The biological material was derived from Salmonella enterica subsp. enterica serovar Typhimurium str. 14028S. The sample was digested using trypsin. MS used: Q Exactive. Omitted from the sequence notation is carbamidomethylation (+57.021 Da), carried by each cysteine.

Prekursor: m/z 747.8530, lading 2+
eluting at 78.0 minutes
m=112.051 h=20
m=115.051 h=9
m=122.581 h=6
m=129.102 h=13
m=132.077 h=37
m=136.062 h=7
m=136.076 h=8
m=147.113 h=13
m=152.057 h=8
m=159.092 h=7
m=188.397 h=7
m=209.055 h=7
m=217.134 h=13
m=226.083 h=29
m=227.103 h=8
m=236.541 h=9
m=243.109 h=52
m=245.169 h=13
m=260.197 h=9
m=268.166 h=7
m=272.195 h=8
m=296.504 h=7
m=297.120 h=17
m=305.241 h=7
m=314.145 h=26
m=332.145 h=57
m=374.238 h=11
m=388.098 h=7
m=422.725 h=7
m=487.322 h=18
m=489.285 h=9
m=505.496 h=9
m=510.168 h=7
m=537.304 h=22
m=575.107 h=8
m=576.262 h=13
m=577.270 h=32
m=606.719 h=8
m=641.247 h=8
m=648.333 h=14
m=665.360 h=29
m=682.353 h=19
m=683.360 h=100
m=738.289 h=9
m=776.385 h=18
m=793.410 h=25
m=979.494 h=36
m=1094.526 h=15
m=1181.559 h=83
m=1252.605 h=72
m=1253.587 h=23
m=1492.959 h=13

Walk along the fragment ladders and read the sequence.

With m/z 747.8530 and charge 2+, the precursor has a neutral mass of 1493.691 Da.

Series: y; read from: C-terminus; start: water plus a proton (19.018):
y1 147.113: +128.095 = K
y2 260.197: +113.084 = L/I
y3 374.238: +114.041 = N
y4 537.304: +163.066 = Y
y5 665.360: +128.056 = Q
y6 793.410: +128.050 = Q
y7 979.494: +186.084 = W
y8 1094.526: +115.032 = D
y9 1181.559: +87.033 = S
y10 1252.605: +71.046 = A
From the last y ion to the intact peptide (MH+): 242.09 = a gap that fits N + Q (order open)

Beginning at a proton (1.007), read the b ions from the N-terminus:
b2 243.109: +242.102 = a gap that fits N + Q (order open)
b3 314.145: +71.036 = A

Combined: {242.102}ASDWQQYNLK. These steps give only the mass of each gap. L stands for leucine or isoleucine, which have the same mass.

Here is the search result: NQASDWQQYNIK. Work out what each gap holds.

242.102 = NQ (calculated 242.102)
Its calculated mass is 1493.690 Da, and the precursor gives 1493.691.

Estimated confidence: near certain
Labelled peaks: 147.11 (y1+) | 260.20 (y2+) | 374.24 (y3+) | 537.30 (y4+) | 665.36 (y5+) | 793.41 (y6+) | 979.49 (y7+) | 1094.53 (y8+) | 1181.56 (y9+) | 1252.61 (y10+) | 243.11 (b2+) | 314.15 (b3+) | 129.10 (y1-H2O+) | 648.33 (y5-NH3+) | 776.39 (y6-NH3+) | 226.08 (b2-NH3+) | 297.12 (b3-NH3+) | 136.08 (imm Y) | 159.09 (imm W)